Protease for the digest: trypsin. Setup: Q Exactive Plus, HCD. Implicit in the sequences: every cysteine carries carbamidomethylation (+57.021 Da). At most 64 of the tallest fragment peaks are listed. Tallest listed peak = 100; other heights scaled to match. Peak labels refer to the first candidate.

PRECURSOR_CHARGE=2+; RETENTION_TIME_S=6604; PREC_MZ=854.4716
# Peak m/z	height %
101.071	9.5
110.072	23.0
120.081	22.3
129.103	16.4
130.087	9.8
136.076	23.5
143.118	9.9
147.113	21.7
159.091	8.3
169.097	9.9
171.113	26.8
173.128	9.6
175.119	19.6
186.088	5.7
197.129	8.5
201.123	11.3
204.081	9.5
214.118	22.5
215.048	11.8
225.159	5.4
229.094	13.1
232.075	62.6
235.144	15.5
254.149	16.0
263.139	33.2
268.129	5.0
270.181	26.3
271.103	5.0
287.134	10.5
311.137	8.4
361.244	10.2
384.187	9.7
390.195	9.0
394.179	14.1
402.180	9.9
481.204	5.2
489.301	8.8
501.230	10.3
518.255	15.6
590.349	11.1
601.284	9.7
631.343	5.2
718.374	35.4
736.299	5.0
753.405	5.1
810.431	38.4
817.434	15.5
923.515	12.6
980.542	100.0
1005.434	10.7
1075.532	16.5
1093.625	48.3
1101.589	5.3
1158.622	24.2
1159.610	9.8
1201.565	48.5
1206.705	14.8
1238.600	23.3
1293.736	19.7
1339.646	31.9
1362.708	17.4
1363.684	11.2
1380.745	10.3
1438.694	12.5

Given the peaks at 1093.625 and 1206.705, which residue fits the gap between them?
The residue mass of leucine or isoleucine (L/I) is 113.084, which matches the gap of 113.080.

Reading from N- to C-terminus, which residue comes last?
Lysine, i.e. K.

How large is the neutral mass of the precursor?
The neutral mass is 1706.929 Da, from (m/z − 1.00728) × 2.

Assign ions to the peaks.
147.113: y(1) +K; 361.244: y(3) +TL; 489.301: y(4) +Q; 590.349: y(5) +T; 753.405: y(6) +Y; 810.431: y(7) +G; 923.515: y(8) +L; 980.542: y(9) +G; 1093.625: y(10) +I; 1206.705: y(11) +L; 1293.736: y(12) +S; 214.118: b(2) +VN; 129.103: y(1)-H2O; 130.087: y(1)-NH3; 311.137: b(3)-NH3; 101.071: Imm-Q; 136.076: Imm-Y

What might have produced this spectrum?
{"VNNSSLIGLGYTQTLK": 0.99}

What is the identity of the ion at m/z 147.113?
mz=147.113; ion=y(1); description=the last residue (K), charge 1+

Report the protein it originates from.
Non-selective voltage-gated ion channel VDAC1 (VDAC1, P21796), residues 237 to 252.

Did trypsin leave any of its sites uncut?
No missed cleavages.

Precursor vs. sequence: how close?
The theoretical m/z is 854.4674, which gives an error of +4.9 ppm.